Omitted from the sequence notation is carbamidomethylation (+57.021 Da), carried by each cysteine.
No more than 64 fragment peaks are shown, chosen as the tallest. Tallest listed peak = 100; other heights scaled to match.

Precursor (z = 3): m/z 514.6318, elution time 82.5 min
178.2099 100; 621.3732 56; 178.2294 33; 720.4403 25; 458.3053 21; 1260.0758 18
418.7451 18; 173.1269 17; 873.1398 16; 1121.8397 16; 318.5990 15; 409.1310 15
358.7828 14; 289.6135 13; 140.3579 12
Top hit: [Acetyl]-SSIK[GG]HLVYAVIR
Chance of being right: 0.90
PTMs: acetylation on the N-terminus and a diglycine remnant of ubiquitin on K4; Formula: C70H116N20O19; Theoretical neutral mass: 1540.8726 Da; Matched intensity: 26%; Backbone bonds with an ion: 3 of 11; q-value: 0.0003; Protein: Small glutamine-rich tetratricopeptide repeat-containing protein beta (SGTB, Q96EQ0); Position in protein: 2-13; Protein's organism: Homo sapiens; Neutral mass: 1540.874 Da; Residues whose order the peaks leave open: S1-L6, A9-R12
Assignments: 621.3732 is y5, 720.4403 is y6, 458.3053 is y4

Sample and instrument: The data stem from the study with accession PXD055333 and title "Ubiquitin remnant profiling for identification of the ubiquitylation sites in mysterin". Organism(s): Homo sapiens. Conditions of this sample: strain: HEK293T; material: cells; genotype: mysterin ATPase mutant (K2426A/K2775A) overexpression; extract: K-ε-GG ubiquitin remnant peptide enrichment. The protease used was trypsin. Instrument = Orbitrap Fusion Lumos; fragmentation = HCD.